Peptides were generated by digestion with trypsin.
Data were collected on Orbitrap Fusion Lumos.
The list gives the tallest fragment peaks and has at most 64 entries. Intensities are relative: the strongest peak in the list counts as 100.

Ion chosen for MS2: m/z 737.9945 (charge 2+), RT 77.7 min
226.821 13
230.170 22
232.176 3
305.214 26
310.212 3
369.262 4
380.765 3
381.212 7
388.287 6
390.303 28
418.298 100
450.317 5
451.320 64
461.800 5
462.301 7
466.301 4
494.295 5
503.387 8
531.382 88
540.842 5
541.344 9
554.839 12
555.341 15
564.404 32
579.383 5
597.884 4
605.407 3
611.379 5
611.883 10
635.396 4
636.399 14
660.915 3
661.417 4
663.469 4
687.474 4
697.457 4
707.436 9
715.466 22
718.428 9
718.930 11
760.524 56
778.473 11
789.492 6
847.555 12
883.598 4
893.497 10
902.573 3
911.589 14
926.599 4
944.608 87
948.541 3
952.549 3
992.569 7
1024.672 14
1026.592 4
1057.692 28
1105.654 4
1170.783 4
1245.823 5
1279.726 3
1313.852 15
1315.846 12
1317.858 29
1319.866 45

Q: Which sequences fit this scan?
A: [+304.2071]-ILPSPVIK[+304.2071] (99%)

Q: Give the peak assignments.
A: intact tag 305.214 | internal PVI 310.212 | y4(2+) 380.765 | internal PSPV 381.212 | a1 390.303 | b1 418.298 | y1 451.320 | internal PSPVI 494.295 | a2 503.387 | b2 531.382 | y2 564.404 | y3 663.469 | a4 687.474 | b4-H2O 697.457 | b4 715.466 | y4 760.524 | y5 847.555 | a6 883.598 | b6 911.589 | y6-H2O 926.599 | y6 944.608 | b7 1024.672 | y7 1057.692
Probably co-isolated: [+304.2071]-K[+304.2071]WWIVDAAGQK[+304.2071] (3+, m/z 738.78): y3 636.399 | y4 707.436 | y5 778.473 | y6 893.497 | y7 992.569 | y8 1105.654